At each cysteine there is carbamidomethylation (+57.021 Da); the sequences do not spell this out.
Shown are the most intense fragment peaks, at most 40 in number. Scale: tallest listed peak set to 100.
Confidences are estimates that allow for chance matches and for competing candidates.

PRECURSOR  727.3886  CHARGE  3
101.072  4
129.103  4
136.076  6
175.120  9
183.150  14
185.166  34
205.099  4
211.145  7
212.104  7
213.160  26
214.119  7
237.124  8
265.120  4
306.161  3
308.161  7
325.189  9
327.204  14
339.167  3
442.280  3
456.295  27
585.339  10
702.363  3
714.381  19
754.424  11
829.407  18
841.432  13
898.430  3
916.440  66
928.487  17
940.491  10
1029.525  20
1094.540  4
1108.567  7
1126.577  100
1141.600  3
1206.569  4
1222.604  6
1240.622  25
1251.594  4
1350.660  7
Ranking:
- LAGHADYLVVNVSSPNTPGLR (confidence 0.90)
Chemical formula: C96H154N28O30 | Intensity explained: 11% | Bond coverage: 6 of 20 | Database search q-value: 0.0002 | From protein: Dihydroorotate dehydrogenase (quinone) (pyrD, A0ABY3ZBJ7) | Position in protein: 169-189 | Organism: Streptomyces rimosus | Measured neutral mass: 2179.144 Da | Order not shown by the fragments: L1-V9, N11-V12, P15-T17, P18-L20
Matched peaks: imm(Y) = 136.076 | y1+ = 175.120 | y4+ = 442.280 | y7+ = 754.424 | y9+ = 928.487 | b9+ = 940.491 | y11+ = 1141.600

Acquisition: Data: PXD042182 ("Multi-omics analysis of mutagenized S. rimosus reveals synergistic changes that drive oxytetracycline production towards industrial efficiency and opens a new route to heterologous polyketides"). Sample: Streptomyces rimosus subsp. rimosus. Recorded for this sample: material: cells. For digestion, trypsin was used. The instrument used was Q Exactive HF. The software merged each recognised isotope cluster into one peak at charge 1.